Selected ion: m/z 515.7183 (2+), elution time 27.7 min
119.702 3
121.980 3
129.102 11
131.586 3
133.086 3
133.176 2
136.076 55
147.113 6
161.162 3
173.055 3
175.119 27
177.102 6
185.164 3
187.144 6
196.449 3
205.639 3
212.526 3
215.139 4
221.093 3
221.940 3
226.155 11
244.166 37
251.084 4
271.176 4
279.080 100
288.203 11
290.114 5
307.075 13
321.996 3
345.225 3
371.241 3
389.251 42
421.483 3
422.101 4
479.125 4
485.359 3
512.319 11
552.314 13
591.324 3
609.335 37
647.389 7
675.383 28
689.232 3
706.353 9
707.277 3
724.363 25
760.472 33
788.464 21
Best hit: C(+39.99)YDGYTLR, probability 75%
Peak assignments: [(175.119, "y1 +R"), (288.203, "y2 +L"), (389.251, "y3 +T"), (552.314, "y4 +Y"), (609.335, "y5 +G"), (724.363, "y6 +D"), (307.075, "b2 +C(+39.99)Y"), (422.101, "b3 +D"), (479.125, "b4 +G"), (271.176, "y2-NH3"), (371.241, "y3-H2O"), (591.324, "y5-H2O"), (706.353, "y6-H2O"), (279.080, "a2"), (173.055, "internal-DG"), (187.144, "internal-TL-CO"), (215.139, "internal-TL"), (221.093, "internal-GY"), (136.076, "imm. Y")]

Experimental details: The proteins had been digested by trypsin. Spectra from Q Exactive.